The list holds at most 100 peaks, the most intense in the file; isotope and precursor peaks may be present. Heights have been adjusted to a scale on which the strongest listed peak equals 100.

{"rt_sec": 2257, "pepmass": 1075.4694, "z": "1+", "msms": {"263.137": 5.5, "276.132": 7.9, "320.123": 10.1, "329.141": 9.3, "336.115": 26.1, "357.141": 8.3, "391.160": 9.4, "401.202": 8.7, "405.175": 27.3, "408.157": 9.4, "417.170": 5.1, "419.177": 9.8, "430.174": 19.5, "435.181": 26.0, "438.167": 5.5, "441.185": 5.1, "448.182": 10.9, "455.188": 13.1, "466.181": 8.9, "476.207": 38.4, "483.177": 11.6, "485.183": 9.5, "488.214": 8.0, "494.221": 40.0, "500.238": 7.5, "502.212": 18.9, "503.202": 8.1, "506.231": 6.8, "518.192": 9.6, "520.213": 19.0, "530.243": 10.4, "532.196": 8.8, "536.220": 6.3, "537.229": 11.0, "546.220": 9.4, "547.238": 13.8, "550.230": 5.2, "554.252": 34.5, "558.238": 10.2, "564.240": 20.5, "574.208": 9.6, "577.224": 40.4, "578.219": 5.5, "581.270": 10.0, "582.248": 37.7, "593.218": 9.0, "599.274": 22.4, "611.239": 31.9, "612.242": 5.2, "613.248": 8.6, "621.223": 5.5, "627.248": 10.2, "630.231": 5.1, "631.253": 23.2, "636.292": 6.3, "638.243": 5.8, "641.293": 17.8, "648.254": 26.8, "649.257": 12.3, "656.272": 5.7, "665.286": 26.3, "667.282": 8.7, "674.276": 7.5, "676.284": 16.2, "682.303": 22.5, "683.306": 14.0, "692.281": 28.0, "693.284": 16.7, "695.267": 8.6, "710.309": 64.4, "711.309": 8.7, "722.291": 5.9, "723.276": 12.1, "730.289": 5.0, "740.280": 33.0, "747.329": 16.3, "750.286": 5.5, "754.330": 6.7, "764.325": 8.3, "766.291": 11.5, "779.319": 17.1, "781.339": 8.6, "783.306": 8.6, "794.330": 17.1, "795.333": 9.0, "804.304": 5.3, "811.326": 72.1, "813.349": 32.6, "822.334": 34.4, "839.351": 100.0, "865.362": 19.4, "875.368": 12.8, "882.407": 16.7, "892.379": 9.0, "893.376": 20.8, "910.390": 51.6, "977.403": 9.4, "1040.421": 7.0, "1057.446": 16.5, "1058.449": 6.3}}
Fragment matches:
494.221	y4
641.293	y5 +F
813.349	y7 +GD
263.137	b2 +VY
435.181	b4 +GD
582.248	b5 +F
710.309	b6 +Q
839.351	b7 +E
910.390	b8 +A
476.207	y4-H2O
417.170	b4-H2O
564.240	b5-H2O
822.334	b7-NH3
892.379	b8-H2O
893.376	b8-NH3
554.252	a5
1057.446	prec-H2O
320.123	internal GDF
329.141	internal QEA
336.115	internal YGD
391.160	internal DFQ
405.175	internal FQE
448.182	internal GDFQ
483.177	internal YGDF
711.309	b6 iso1
1058.449	prec-H2O iso1
Match: VYGDFQEAF - 99%
Modifications: none
Calculated monoisotopic mass: 1074.4658 Da
Mass error: -3.4 ppm
Explained intensity: 41%
Bond coverage: 6 of 8
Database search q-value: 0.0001
Species: Homo sapiens
Residues whose order the peaks leave open: V1-Y2, G3-D4

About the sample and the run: The material is from Homo sapiens. Sample conditions: material: pleural effusion cells; clinical group: epithelioid malignant pleural mesothelioma; extract: HLA class I peptides (W6/32 immunoprecipitation). The experiment did not involve protease digestion of the sample. Mass spectrometer used: Bruker Daltonics timsTOF series.